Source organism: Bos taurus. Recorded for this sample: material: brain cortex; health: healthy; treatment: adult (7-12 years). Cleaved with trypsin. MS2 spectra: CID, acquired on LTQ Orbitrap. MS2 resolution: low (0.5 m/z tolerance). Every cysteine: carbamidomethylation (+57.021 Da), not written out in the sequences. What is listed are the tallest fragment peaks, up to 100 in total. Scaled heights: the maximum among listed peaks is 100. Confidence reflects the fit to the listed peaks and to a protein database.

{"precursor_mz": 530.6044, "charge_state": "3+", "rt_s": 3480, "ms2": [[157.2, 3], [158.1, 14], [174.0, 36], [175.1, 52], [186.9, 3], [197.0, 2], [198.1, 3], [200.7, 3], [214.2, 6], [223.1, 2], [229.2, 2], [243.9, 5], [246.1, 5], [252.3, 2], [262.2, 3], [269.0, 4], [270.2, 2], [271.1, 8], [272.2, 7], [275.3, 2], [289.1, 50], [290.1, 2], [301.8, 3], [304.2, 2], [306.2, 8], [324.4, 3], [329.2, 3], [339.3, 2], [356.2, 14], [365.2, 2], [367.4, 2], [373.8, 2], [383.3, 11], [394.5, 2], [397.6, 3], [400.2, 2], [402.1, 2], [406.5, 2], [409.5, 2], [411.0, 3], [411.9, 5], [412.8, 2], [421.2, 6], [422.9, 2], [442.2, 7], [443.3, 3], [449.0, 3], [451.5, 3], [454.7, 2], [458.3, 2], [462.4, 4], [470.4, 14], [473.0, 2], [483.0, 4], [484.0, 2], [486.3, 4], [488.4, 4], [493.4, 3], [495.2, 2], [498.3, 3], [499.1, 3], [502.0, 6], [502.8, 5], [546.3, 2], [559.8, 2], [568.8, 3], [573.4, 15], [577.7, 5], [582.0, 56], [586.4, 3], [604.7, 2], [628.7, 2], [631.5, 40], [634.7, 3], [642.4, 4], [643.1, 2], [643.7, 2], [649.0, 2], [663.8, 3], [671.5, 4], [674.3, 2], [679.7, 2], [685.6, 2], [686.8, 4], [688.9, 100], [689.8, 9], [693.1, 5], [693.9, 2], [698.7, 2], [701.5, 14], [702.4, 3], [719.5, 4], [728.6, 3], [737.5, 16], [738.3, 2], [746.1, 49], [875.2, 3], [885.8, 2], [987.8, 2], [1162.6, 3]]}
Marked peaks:
y2 275.3
y8 2+ 451.5
y9 2+ 502.0
y10 1162.6
y10 2+ 582.0
y11 2+ 631.5
y12 2+ 688.9
y13 2+ 746.1
b2 214.2
b3 329.2
y3-H2O 356.2
y4-NH3 470.4
Proposed sequence: VNDVCTNGQDLVKK (99%)
Molecular formula: C65H112N20O24S
Theoretical neutral mass: 1588.7879 Da
Bonds covered: 7 of 13
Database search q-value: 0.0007
Organism: Bos taurus
Measured neutral mass: 1588.791 Da
Stretches of unproven order: N7-V12